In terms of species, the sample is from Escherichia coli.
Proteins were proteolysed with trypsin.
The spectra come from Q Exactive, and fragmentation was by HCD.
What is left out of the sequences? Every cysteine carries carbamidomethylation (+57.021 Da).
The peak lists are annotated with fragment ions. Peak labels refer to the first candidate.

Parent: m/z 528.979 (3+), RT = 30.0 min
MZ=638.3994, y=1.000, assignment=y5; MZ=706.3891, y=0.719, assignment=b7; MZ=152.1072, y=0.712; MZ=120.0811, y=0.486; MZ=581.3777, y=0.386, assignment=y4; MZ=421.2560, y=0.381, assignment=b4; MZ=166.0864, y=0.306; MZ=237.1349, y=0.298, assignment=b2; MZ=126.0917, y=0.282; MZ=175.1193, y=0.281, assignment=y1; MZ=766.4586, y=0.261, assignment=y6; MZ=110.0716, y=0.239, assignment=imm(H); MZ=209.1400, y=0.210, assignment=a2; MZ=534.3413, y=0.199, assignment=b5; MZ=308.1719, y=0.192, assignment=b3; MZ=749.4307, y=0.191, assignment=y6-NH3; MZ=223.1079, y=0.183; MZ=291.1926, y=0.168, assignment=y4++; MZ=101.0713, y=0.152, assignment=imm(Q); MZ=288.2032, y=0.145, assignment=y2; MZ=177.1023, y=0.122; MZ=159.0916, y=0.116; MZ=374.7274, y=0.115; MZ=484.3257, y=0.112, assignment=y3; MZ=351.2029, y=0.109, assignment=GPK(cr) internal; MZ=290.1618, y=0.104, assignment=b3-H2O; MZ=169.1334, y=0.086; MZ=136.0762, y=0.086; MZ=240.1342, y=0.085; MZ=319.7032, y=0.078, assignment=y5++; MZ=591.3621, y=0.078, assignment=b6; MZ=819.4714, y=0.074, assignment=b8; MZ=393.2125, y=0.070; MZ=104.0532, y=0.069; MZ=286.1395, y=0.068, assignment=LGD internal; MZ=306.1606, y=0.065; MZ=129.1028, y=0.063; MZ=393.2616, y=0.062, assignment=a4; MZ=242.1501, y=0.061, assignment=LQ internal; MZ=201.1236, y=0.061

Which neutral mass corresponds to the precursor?
The neutral mass is 1583.915 Da, from (m/z − 1.00728) × 3.

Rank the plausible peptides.
HVAILGDLQGPK(cr)IR
Certainty: very strong

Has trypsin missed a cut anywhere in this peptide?
No missed cleavages.

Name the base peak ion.
You are looking at y5 at m/z 638.3994, which corresponds to the last 5 residues (GPKIR), charge 1+.